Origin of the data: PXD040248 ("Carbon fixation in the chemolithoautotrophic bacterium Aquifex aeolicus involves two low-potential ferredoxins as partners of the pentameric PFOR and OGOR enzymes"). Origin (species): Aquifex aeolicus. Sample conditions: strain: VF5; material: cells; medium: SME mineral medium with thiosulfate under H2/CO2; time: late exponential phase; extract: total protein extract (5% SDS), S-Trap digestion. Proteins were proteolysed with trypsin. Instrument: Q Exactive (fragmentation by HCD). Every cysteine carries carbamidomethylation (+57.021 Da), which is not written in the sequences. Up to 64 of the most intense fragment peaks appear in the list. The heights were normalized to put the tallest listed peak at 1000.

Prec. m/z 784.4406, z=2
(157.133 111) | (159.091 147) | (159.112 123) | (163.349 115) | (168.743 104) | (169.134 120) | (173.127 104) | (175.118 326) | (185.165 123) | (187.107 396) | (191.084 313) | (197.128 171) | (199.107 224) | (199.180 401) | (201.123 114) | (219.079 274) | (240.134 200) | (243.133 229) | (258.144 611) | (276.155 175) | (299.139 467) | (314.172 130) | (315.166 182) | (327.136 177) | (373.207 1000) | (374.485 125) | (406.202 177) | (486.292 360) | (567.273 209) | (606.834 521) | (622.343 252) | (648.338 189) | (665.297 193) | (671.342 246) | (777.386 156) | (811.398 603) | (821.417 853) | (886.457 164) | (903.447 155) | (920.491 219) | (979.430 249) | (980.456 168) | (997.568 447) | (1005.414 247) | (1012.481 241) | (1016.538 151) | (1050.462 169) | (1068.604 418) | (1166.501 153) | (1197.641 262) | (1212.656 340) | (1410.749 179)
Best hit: SVALEAGANAVVIPEK
Chance of being right: 0.99
Close rivals: none found
Mods: none
Chemical formula: C69H118N18O23
Calculated monoisotopic mass: 1566.8617 Da
Intensity explained: 30%
Species: Aquifex aeolicus
Measured neutral mass: 1566.867 Da
Assignments:
(157.133 111) (none) | (159.091 147) (none) | (159.112 123) (a2) | (163.349 115) (none) | (168.743 104) (none) | (169.134 120) (none) | (173.127 104) (none) | (175.118 326) (none) | (185.165 123) (none) | (187.107 396) (b2) | (191.084 313) (none) | (197.128 171) (none) | (199.107 224) (none) | (199.180 401) (none) | (201.123 114) (none) | (219.079 274) (none) | (240.134 200) (b3-H2O) | (243.133 229) (none) | (258.144 611) (b3) | (276.155 175) (y2) | (299.139 467) (none) | (314.172 130) (internal-ALE) | (315.166 182) (none) | (327.136 177) (none) | (373.207 1000) (y3) | (374.485 125) (none) | (406.202 177) (none) | (486.292 360) (y4) | (567.273 209) (none) | (606.834 521) (none) | (622.343 252) (none) | (648.338 189) (none) | (665.297 193) (none) | (671.342 246) (none) | (777.386 156) (none) | (811.398 603) (none) | (821.417 853) (none) | (886.457 164) (none) | (903.447 155) (none) | (920.491 219) (none) | (979.430 249) (none) | (980.456 168) (none) | (997.568 447) (y10) | (1005.414 247) (none) | (1012.481 241) (none) | (1016.538 151) (none) | (1050.462 169) (none) | (1068.604 418) (y11) | (1166.501 153) (none) | (1197.641 262) (y12) | (1212.656 340) (none) | (1410.749 179) (none)